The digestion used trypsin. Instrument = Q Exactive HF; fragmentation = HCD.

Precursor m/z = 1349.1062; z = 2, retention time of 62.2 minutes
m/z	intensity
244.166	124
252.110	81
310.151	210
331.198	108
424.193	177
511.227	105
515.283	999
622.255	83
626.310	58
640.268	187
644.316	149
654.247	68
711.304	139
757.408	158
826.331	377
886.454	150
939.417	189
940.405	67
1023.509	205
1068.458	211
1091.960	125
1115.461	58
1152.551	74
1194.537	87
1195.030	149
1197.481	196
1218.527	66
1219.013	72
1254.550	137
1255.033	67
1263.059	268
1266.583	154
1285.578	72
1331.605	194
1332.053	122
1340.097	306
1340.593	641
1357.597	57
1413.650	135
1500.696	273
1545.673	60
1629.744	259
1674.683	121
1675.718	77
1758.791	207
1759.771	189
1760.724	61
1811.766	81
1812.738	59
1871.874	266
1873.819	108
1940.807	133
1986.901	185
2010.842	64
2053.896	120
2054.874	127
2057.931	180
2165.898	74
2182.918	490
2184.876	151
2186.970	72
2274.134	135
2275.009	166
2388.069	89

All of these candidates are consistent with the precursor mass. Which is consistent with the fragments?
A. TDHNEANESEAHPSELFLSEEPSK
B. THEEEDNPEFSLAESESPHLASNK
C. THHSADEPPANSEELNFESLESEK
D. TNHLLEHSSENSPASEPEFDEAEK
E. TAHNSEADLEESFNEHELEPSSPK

Choice E (TAHNSEADLEESFNEHELEPSSPK).

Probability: 99%
Ion assignments:
- 515.283: y5
- 1340.593: precursor-NH3++
- 2182.918: b19
- 826.331: b8
- 1340.097: precursor-H2O++
- 1500.696: y13
- 1263.059: y22++
- 1871.874: y16
- 1629.744: y14
- 1068.458: b10
- 310.151: b3
- 1758.791: y15
- 1023.509: y9
- 939.417: b9
- 640.268: b6
- 1986.901: y17
- 2057.931: y18
- 424.193: b4
- 757.408: y7
- 1266.583: y11
- 886.454: y8
- 644.316: y6
- 1195.030: y21++ isotope
- 711.304: b7
- 1254.550: y22-NH3++
- 1413.650: y12
- 1940.807: b17
- 1091.960: b19++
- 244.166: y2
- 1674.683: b15
- 2053.896: b18
- 331.198: y3
- 511.227: b5
- 2388.069: y21
- 1194.537: y21++
- 622.255: b6-H2O
- 252.110: internal HN
- 1811.766: b16
- 1152.551: y10
- 2165.898: b19-NH3
- 2186.970: y19
- 1219.013: b22-NH3++
- 1218.527: b22-H2O++
- 626.310: y6-H2O